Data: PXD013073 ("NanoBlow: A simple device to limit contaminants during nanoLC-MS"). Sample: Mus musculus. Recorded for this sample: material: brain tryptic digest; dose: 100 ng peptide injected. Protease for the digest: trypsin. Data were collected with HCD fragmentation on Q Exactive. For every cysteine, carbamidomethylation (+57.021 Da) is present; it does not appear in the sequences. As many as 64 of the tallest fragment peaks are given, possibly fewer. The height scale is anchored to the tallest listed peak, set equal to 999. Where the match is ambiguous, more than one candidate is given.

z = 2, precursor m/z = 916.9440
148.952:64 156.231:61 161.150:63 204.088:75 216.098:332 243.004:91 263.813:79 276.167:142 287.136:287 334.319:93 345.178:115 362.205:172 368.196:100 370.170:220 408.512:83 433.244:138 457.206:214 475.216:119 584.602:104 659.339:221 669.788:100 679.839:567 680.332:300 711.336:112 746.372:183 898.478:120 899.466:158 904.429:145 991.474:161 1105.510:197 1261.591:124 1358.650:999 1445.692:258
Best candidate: TNATSPGVNSSASPQATDK
Assignment confidence: 99%
Alternatives: -
Mods: none | Theoretical neutral mass: 1831.8548 Da | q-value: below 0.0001 | Protein match: SLIT-ROBO Rho GTPase-activating protein 2 (Srgap2, Q91Z67)
Peak labels:
b2+: 216.098
b3+: 287.136
y3-H2O+: 345.178
int(PGVN): 368.196
b4-H2O+: 370.170
b5-H2O+: 457.206
b5+: 475.216
y6+: 659.339
y14++: 679.839
b8-NH3+: 711.336
y7+: 746.372
y9+: 904.429
y10+: 991.474
y11+: 1105.510
y13+: 1261.591
y14+: 1358.650
y15+: 1445.692